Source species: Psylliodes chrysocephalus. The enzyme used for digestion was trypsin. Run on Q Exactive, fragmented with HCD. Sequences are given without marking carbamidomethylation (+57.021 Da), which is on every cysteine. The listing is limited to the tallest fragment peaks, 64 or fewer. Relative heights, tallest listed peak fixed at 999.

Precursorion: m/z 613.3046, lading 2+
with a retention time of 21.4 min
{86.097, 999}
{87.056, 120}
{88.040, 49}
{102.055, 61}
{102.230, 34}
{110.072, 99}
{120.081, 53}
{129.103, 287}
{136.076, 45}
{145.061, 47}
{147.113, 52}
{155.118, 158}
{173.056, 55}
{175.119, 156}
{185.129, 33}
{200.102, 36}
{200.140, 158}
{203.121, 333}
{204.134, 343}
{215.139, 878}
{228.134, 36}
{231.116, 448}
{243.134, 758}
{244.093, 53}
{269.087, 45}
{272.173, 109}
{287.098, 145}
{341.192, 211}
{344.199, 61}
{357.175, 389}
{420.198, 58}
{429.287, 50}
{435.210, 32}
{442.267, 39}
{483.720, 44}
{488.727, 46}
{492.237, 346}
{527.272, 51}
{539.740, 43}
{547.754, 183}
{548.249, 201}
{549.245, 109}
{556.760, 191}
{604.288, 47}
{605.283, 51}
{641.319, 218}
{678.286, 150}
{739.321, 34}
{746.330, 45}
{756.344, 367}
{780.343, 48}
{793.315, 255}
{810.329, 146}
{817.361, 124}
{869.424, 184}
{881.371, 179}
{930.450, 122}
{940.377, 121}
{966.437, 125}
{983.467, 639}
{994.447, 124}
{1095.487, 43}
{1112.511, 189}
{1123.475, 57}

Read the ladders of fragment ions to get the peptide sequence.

Charge 2+ and m/z 613.3046 put the neutral mass of the precursor at 1224.595 Da.

Take water plus a proton (19.018) as the start and read the y series from the C-terminus:
y1 147.113: +128.095 = K
y2 204.134: +57.021 = G
y3 341.192: +137.058 = H
y4 527.272: +186.080 = W
y5 641.319: +114.047 = N
y6 756.344: +115.025 = D
y7 869.424: +113.080 = L/I
y8 983.467: +114.043 = N
y9 1112.511: +129.044 = E
Last y ion to MH+: 113.09 = L/I

b ions, from the N-terminus, starting at a proton (1.007):
b2 243.134: +242.127 = a mass that would fit E + L/I, or K + N
b3 357.175: +114.041 = N

IENLDNWHGK, calculated mass 1224.589 Da, is the peptide that was matched. The mass differences alone cannot distinguish L from I.

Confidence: 99%
Peak identities: 86.10 = immonium L/I; 215.14 = a2; 243.13 = b2; 983.47 = y8; 357.18 = b3; 756.34 = y6; 492.24 = y8 2+; 204.13 = y2; 129.10 = y1-H2O; 641.32 = y5; 341.19 = y3; 548.25 = y9-NH3 2+; 556.76 = y9 2+; 1112.51 = y9; 869.42 = y7; 547.75 = y9-H2O 2+; 200.14 = NL-CO internal; 966.44 = y8-NH3; 87.06 = immonium N; 110.07 = immonium H; 102.06 = immonium E; 244.09 = EN internal; 147.11 = y1; 527.27 = y4; 88.04 = immonium D; 483.72 = y8-NH3 2+; 1095.49 = y9-NH3; 228.13 = NL internal; 739.32 = y6-NH3